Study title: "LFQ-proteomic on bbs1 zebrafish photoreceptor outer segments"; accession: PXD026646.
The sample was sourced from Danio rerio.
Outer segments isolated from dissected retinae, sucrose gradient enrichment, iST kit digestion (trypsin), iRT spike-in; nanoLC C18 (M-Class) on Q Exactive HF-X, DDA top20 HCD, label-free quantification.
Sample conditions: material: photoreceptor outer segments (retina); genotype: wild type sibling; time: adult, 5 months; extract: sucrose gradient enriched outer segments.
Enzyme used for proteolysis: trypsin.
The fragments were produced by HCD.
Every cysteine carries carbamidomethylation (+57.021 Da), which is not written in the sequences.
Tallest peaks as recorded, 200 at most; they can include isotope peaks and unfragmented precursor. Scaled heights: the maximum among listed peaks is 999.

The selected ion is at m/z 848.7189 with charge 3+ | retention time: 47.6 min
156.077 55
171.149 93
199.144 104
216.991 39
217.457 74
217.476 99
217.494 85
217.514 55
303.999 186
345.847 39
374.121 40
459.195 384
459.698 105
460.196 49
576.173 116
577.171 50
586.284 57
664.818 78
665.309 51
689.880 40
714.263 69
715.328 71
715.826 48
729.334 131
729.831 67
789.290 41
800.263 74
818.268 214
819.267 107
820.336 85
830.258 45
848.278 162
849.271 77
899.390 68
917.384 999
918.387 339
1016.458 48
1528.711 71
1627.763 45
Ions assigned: 171.15 = a2; 199.14 = b2; 374.12 = internal EDE; 459.20 = y9 2+; 459.70 = y9 2+ 13C; 460.20 = y9 2+ 13C2; 664.82 = b12 2+; 729.33 = b13 2+; 729.83 = b13 2+ 13C; 820.34 = y8; 899.39 = y9-H2O; 917.38 = y9; 918.39 = y9 13C; 1016.46 = y10; 1528.71 = b14; 1627.76 = b15
Leading candidate: VVDSESKPEDLEEAVPGGEDEEGK, 90%
Calculated monoisotopic mass: 2543.1399 Da
Intensity explained: 59%
Backbone bonds with an ion: 6 of 23
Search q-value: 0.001
Protein: Uncharacterized protein cngb1a isoform X1 (cngb1a, A0A8M3AS70)
Protein positions: 571-594
Taxon: Danio rerio